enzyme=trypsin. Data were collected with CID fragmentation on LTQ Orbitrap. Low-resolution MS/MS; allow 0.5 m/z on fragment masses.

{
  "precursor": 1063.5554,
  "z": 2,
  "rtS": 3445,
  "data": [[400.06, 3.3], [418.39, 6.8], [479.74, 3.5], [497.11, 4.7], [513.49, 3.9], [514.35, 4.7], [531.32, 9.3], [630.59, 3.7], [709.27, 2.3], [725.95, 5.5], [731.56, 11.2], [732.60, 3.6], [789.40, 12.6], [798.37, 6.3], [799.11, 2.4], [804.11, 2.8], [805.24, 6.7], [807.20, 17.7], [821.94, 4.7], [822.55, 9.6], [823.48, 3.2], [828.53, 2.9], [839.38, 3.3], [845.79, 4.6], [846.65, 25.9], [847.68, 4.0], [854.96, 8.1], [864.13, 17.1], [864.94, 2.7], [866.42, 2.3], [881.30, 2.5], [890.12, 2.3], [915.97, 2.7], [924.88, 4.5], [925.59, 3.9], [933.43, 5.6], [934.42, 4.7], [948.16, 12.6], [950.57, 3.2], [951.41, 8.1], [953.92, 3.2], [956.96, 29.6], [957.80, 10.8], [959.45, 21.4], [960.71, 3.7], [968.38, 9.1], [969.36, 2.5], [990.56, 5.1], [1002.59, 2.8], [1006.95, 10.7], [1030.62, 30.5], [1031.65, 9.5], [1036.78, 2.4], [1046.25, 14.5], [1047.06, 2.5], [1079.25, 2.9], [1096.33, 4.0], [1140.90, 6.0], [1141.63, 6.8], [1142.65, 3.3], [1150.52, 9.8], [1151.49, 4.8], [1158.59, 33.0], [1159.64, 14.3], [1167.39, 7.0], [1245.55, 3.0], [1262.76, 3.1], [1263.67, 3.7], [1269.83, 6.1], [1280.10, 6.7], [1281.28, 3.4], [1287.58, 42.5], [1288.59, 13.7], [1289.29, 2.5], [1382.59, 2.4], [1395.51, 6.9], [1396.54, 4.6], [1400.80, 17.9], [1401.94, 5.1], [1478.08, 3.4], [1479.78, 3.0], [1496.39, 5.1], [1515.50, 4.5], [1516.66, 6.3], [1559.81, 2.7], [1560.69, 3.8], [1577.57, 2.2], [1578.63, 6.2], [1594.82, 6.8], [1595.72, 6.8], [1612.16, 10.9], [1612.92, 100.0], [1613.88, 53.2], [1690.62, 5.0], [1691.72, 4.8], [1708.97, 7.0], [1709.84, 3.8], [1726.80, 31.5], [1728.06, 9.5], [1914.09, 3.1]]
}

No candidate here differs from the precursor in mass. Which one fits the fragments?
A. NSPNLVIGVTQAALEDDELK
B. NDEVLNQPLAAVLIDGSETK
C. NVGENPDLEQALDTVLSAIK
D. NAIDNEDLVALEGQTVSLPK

Result: C, NVGENPDLEQALDTVLSAIK. Matched b and y ions stand at 1 for A, 1 for B, 28 for C and 2 for D.

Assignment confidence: 0.99
Assignments:
ion	m/z
y(4)	418.39
y(5)	531.32
y(6)	630.59
y(7)	731.56
y(8)	846.65
y(9)	959.45
y(10)	1030.62
y(11)	1158.59
y(12)	1287.58
y(13)	1400.80
y(15)	1612.92
y(15)++	807.20
y(16)	1726.80
y(16)++	864.13
y(18)++	956.96
y(19)++	1006.95
b(8)	839.38
b(9)	968.38
b(11)	1167.39
b(13)	1395.51
y(8)-H2O	828.53
y(11)-NH3	1141.63
y(12)-H2O	1269.83
y(15)-H2O	1594.82
y(16)-H2O++	854.96
y(18)-H2O++	948.16
b(5)-NH3	497.11
b(7)-NH3	709.27
b(8)-NH3	822.55
b(9)-NH3	951.41
b(11)-NH3	1150.52
b(12)-NH3	1263.67
b(14)-NH3	1479.78
b(15)-NH3	1578.63
y(7) iso1	732.60
b(8)-NH3 iso1	823.48
y(8) iso1	847.68
b(9) iso1	969.36
y(10) iso1	1031.65
y(11)-NH3 iso1	1142.65
b(11)-NH3 iso1	1151.49
y(11) iso1	1159.64
y(12) iso1	1288.59
b(13) iso1	1396.54
y(13) iso1	1401.94
y(15) iso1	1613.88